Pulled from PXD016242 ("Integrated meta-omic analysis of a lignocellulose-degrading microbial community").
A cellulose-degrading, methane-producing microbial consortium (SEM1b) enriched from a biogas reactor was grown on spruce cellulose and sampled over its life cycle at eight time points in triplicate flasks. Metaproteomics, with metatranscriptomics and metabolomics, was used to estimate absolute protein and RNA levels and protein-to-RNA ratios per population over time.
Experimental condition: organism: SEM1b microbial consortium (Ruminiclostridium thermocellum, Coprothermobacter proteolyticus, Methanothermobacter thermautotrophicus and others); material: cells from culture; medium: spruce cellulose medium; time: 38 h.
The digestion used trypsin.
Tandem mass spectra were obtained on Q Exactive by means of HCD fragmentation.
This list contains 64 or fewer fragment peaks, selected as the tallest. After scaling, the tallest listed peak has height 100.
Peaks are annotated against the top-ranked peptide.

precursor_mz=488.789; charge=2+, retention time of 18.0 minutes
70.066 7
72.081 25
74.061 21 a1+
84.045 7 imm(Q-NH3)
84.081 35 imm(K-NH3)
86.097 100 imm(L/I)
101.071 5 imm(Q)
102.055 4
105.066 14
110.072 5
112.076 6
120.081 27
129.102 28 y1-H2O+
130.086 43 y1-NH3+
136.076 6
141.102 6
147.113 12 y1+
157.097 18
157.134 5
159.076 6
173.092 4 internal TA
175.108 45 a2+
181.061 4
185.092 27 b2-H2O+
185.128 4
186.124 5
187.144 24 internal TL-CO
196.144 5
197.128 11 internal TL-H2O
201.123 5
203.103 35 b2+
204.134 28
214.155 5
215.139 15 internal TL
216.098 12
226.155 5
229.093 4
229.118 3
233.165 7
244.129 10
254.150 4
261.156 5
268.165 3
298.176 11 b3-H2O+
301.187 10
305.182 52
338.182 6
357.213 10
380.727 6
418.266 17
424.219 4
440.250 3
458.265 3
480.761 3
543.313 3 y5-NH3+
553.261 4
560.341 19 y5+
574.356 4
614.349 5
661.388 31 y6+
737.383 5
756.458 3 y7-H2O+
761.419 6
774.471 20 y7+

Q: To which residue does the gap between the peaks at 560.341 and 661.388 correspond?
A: Observed 101.047, residue mass 101.048, matched to threonine (T).

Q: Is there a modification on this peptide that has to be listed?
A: None to report.

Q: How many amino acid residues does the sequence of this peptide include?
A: 9 residues long.

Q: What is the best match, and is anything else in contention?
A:
1) TTLTATQLK: high

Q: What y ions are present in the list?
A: y1, y5, y6 and y7.

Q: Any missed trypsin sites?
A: None were missed.

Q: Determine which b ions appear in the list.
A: b2.

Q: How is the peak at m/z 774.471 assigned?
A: Ion: y7+. m/z: 774.471. Corresponds to the last 7 residues (LTATQLK), charge 1+.